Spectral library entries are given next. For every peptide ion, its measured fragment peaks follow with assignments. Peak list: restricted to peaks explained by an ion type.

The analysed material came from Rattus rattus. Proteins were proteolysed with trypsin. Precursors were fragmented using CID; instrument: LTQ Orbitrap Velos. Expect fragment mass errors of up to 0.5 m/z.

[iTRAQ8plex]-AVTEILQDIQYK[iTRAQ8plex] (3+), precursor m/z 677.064
(376.30 0.060) b1
(409.91 0.112) b5++
(451.37 0.762) y1
(452.33 0.096) y1 isotope
(466.47 0.198) b6++
(475.30 0.186) b2
(587.74 0.520) b8++
(614.42 1.000) y2
(615.41 0.230) y2 isotope
(644.62 0.242) b9++
(705.54 0.231) b4
(706.45 0.056) b4 isotope
(708.60 0.057) b10++
(724.51 0.086) y3-H2O
(725.48 0.237) y3-NH3
(726.45 0.063) y3-NH3 isotope
(742.50 0.698) y3
(743.53 0.235) y3 isotope
(790.18 0.619) b11++
(818.58 0.505) b5
(819.61 0.200) b5 isotope
(855.59 0.154) y4
(856.64 0.049) y4 isotope
(931.65 0.338) b6
(932.65 0.140) b6 isotope
(970.60 0.137) y5
(971.77 0.098) y5 isotope
(1059.67 0.122) b7
(1060.66 0.050) b7 isotope
(1098.61 0.051) y6
(1174.66 0.319) b8
(1175.63 0.174) b8 isotope
(1287.72 0.084) b9
(1288.70 0.047) b9 isotope
Confidence: 0.99